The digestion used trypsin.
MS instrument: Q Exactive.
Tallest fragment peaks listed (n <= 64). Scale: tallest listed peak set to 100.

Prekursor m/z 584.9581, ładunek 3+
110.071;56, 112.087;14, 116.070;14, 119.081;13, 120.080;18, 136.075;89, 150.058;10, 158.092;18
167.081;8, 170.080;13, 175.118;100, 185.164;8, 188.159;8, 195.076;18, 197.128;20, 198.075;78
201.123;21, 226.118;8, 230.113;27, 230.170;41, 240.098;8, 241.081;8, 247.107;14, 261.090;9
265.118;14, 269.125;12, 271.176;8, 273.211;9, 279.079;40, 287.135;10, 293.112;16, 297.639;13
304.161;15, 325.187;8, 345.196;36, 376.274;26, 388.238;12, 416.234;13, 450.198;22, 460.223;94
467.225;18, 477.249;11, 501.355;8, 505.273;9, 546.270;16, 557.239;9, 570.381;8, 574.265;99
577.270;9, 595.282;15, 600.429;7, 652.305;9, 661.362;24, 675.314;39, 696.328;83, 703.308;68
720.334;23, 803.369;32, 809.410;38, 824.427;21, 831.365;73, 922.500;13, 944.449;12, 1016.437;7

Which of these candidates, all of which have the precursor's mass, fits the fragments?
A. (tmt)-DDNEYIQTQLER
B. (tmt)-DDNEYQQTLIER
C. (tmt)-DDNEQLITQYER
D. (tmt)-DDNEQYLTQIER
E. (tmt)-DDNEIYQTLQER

Option C, (tmt)-DDNEQLITQYER.

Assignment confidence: 99%
Fragment matches: 112.09 -> R-NH3 immonium, 136.08 -> Y immonium, 158.09 -> y1-NH3, 175.12 -> y1, 230.11 -> int(TQ), 230.17 -> whole tag, 265.12 -> int(YE-CO), 287.14 -> y2-NH3, 293.11 -> int(YE), 304.16 -> y2, 345.20 -> b1, 450.20 -> y3-NH3, 460.22 -> b2, 467.23 -> y3, 546.27 -> a3, 557.24 -> b3-NH3, 574.27 -> b3, 577.27 -> y4-H2O, 595.28 -> y4, 675.31 -> a4, 696.33 -> y5, 703.31 -> b4, 803.37 -> a5, 809.41 -> y6, 831.37 -> b5, 922.50 -> y7, 944.45 -> b6